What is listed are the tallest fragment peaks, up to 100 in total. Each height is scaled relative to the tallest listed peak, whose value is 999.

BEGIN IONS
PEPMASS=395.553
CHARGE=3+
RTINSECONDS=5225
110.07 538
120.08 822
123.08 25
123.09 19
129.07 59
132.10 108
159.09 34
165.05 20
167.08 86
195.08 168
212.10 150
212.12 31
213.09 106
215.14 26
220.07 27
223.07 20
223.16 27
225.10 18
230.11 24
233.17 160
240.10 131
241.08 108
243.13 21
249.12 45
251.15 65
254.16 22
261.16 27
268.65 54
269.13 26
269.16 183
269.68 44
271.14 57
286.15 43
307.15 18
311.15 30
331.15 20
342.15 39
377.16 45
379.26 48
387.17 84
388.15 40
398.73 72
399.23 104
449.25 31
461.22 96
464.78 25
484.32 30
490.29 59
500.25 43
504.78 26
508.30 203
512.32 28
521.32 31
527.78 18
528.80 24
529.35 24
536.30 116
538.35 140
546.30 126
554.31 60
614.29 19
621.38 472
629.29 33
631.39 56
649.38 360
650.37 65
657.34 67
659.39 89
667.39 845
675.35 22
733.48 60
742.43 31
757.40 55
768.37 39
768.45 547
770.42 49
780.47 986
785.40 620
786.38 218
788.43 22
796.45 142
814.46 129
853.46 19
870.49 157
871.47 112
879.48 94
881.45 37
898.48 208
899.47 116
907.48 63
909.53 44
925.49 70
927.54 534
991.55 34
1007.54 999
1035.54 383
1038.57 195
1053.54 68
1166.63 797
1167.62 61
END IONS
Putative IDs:
* QEFLERIHL (confidence 99%)
PTMs: none
Explained intensity: 55%
Backbone bonds with an ion: 7 of 8
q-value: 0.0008
Source protein: SAM domain-containing protein SAMSN-1 (SAMSN1, Q9NSI8)
Location: 247-255
Organism: Homo sapiens
Order not shown by the fragments: R6-I7
Peak identities:
H immonium	110.07
F immonium	120.08
y1	132.10
internal LE-CO	215.14
a2	230.11
b2-H2O	240.10
b2-NH3	241.08
internal LE	243.13
y2-H2O	251.15
y4-NH3²⁺	261.16
y2	269.16
y4²⁺	269.68
internal ER	286.15
b3-H2O	387.17
b3-NH3	388.15
internal LER	399.23
b4-H2O	500.25
internal LERI	512.32
y4-NH3	521.32
y8²⁺	528.80
internal ERIH	536.30
y4	538.35
internal FLER	546.30
b5-H2O	629.29
y5-H2O	649.38
y5-NH3	650.37
y5	667.39
y6	780.47
b6-H2O	785.40
b6-NH3	786.38
b7-H2O	898.48
b7-NH3	899.47
y7-H2O	909.53
y7	927.54
b8-H2O	1035.54
y8-H2O	1038.57
b8	1053.54

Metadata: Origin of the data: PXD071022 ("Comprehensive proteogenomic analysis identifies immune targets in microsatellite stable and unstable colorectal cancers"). Origin (species): Homo sapiens. Frozen tumour tissue was homogenised and lysed in CHAPS. MHC I complexes were immunoprecipitated with W6/32, eluted with acid and peptides desalted on C18 stage tips. Runs used a nanoLC Aurora 25 cm C18 column with a 106 min gradient on an Orbitrap Ascend in DDA mode. Experimental condition: material: primary tumor tissue (colon); clinical group: colorectal adenocarcinoma; extract: HLA class I peptides (W6/32 immunoprecipitation). No protease step here; the peptides were measured undigested. Acquisition was done on Orbitrap Ascend.